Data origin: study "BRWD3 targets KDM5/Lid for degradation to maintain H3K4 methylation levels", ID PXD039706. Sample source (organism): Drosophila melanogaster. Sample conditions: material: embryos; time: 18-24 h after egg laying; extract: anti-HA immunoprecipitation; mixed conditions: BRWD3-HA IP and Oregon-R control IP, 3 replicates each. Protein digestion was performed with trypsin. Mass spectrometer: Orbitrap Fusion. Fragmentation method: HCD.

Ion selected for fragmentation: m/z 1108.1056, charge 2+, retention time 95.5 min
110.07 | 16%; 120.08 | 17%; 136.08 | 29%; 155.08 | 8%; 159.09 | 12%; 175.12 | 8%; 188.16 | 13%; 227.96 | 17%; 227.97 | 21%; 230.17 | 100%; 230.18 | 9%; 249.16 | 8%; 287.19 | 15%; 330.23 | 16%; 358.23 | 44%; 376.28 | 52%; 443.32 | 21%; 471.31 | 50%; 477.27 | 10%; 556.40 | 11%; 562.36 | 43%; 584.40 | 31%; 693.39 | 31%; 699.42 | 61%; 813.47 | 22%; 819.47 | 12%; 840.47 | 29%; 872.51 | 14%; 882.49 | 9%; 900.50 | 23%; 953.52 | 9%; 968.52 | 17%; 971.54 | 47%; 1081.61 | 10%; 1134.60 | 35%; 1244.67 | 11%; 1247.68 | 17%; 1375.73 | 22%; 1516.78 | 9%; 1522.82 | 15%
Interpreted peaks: 230.17 = intact tag; 699.42 = b5; 376.28 = y1; 471.31 = b3; 971.54 = b8; 358.23 = b2; 562.36 = y2; 1134.60 = b9; 693.39 = y3; 584.40 = b4; 840.47 = y4; 136.08 = Y immonium; 900.50 = b7; 813.47 = b6; 1375.73 = b11; 443.32 = a3; 1247.68 = b10; 968.52 = y5; 120.08 = F immonium; 330.23 = a2; 1522.82 = b12; 287.19 = b1; 872.51 = a7; 159.09 = W immonium; 1244.67 = y7; 556.40 = a4; 1081.61 = y6; 953.52 = b8-H2O; 1516.78 = y10; 882.49 = b7-H2O
Top candidate: [TMT6plex]-GALLDNSAYLQFMWK[TMT6plex]
Probability correct: 99%
Could also be: none in contention
Modified residues: a TMT 6/10/11-plex tag on the N-terminus and a TMT 6/10/11-plex tag on K15
Elemental formula: C98[13C]8H161N21[15N]2O26S
Theoretical neutral mass: 2214.1913 Da
Precursor mass error: +2.4 ppm
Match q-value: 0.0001
Protein's organism: Drosophila melanogaster
Measured neutral mass: 2214.197 Da
Residues the ladder does not order: none